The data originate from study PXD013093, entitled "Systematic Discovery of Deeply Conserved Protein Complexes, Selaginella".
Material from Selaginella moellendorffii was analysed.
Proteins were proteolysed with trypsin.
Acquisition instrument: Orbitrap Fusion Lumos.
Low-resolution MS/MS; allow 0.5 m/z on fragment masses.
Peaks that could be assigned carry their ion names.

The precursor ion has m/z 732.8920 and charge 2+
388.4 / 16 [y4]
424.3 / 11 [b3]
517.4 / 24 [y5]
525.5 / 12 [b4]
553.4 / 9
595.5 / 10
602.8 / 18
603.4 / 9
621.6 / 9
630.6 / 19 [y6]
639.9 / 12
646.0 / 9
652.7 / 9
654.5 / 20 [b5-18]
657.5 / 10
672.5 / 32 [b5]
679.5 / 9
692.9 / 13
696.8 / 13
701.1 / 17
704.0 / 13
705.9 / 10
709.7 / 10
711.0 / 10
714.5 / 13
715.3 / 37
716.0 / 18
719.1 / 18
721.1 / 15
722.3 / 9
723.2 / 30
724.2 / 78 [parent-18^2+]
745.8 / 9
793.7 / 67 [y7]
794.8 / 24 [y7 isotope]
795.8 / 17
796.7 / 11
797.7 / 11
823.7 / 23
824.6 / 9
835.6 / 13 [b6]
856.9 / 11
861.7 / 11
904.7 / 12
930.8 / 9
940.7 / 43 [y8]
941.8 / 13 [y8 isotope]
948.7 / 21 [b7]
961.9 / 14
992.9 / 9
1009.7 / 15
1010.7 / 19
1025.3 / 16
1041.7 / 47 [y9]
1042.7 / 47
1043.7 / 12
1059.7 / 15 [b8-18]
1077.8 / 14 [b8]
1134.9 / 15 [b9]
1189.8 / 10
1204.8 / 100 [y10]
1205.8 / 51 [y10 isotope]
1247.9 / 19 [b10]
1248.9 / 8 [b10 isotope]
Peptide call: LFYTFYLEGIAK
Confidence: secure
Alternatives: nothing close
Molecular formula: C74H105N13O18 | Share of listed intensity explained: 53% | Species: Selaginella moellendorffii | Measured neutral mass: 1463.769 Da